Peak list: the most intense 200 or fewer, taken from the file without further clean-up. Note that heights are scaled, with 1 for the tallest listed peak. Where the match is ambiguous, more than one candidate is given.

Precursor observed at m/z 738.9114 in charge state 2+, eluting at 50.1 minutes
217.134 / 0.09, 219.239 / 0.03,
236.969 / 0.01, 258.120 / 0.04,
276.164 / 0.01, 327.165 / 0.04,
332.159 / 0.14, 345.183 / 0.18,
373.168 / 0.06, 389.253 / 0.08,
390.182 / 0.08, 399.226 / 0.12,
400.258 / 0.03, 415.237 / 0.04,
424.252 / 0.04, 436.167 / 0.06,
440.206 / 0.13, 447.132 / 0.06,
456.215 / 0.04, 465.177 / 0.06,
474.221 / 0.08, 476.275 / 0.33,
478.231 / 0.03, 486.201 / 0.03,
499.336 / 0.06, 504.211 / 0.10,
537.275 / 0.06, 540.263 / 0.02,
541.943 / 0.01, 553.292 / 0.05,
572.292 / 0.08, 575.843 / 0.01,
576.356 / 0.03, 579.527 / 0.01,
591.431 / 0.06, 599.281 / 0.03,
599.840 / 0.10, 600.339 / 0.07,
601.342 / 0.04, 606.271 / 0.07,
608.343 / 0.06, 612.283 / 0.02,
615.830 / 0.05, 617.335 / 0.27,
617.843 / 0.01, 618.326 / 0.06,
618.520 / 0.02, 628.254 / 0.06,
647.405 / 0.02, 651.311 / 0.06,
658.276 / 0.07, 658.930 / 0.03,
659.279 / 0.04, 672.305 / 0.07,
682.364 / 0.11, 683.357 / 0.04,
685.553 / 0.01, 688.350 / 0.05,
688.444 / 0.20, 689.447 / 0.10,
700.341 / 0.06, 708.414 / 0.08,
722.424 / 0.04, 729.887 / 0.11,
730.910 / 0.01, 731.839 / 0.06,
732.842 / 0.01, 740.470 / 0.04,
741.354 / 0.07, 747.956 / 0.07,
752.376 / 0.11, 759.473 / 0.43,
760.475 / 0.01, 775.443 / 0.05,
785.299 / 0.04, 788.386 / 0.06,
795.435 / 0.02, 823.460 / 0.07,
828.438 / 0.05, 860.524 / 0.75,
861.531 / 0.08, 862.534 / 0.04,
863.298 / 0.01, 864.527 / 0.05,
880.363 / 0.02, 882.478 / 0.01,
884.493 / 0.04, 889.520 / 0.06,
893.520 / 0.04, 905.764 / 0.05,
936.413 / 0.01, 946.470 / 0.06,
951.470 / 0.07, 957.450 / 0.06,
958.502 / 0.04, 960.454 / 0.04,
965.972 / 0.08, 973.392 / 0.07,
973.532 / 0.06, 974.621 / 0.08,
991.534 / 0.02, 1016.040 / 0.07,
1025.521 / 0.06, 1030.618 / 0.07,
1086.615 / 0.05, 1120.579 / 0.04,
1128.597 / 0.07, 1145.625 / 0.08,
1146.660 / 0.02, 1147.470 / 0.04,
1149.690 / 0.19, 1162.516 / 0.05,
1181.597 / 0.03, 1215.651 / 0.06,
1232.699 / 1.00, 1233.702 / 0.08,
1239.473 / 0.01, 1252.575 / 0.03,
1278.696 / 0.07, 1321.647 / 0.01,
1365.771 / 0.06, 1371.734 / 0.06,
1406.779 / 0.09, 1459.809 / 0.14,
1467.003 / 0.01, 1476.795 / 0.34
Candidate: LMSN[Deamidated]GITALVSITR (prob. 98%)
Formula: C63H113N17O21S
Calculated monoisotopic mass: 1475.8018 Da
Matched intensity: 39%
Protein's organism: Flavobacterium johnsoniae
Precursor neutral mass: 1475.808 Da
Order taken from the database: L9-V10, T13-R14
Marked peaks:
217.134  a2
276.164  y2
332.159  b3
389.253  y3
476.275  y4
486.201  b5-18
504.211  b5
599.281  b6-18
608.343  y12-17^2
682.364  y13^2
688.444  y6
689.447  y6 M+1
700.341  b7-18
759.473  y7
760.475  y7 M+1
860.524  y8
861.531  y8 M+1
862.534  y8 M+2
1030.618  y10
1215.651  y12-17
1232.699  y12
1233.702  y12 M+1

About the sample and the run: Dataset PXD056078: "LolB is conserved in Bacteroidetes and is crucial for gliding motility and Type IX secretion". The sample was taken from Flavobacterium johnsoniae. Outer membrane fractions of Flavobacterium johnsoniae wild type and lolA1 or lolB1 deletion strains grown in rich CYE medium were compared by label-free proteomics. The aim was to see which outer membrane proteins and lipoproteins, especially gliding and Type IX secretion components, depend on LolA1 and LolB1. Digestion was done with trypsin. Mass spectrometer used: timsTOF Pro.